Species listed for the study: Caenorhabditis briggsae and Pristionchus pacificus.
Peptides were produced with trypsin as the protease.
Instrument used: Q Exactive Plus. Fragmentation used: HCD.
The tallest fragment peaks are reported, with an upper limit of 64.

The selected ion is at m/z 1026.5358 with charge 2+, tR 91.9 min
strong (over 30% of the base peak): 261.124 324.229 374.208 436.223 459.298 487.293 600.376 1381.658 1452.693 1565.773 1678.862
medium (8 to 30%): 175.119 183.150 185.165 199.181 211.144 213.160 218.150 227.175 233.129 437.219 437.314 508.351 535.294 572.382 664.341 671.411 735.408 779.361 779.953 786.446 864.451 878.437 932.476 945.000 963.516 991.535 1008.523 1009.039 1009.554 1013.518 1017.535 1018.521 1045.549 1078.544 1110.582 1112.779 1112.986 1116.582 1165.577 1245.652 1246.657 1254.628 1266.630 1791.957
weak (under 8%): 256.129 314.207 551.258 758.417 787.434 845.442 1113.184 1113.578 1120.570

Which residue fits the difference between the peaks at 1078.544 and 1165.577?
The two peaks differ by 87.033; this matches serine (S), residue mass 87.032.

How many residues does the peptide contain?
A total of 19 residues.

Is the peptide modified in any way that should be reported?
No, nothing to report.

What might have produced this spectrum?
1. YPIIIADTSDVESLVSMAK (prob. 0.99)

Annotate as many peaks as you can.
183.150 PI-CO internal, 185.165 LV-CO internal, 199.181 II-CO internal, 211.144 PI internal, 213.160 LV internal, 218.150 y2, 227.175 II internal, 233.129 a2, 261.124 b2, 324.229 PII internal, 374.208 b3, 436.223 y4, 437.314 PIII internal, 459.298 a4, 487.293 b4, 508.351 PIIIA internal, 535.294 y5, 572.382 a5, 600.376 b5, 671.411 b6, 735.408 y7, 786.446 b7, 864.451 y8, 945.000 y18²⁺, 963.516 y9, 1017.535 prec-H2O²⁺, 1078.544 y10, 1165.577 y11, 1266.630 y12, 1381.658 y13, 1452.693 y14, 1565.773 y15, 1678.862 y16, 1791.957 y17

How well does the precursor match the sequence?
Taking 1026.5321 as the calculated m/z, the error equals +3.6 ppm.

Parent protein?
Sacchrp_dh_NADP domain-containing protein (WBGene00205775, A0A2A6CRN5, Pristionchus pacificus), residues 80 to 98.

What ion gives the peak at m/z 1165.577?
That's y11 at m/z 1165.577, in other words the last 11 residues (SDVESLVSMAK), charge 1+.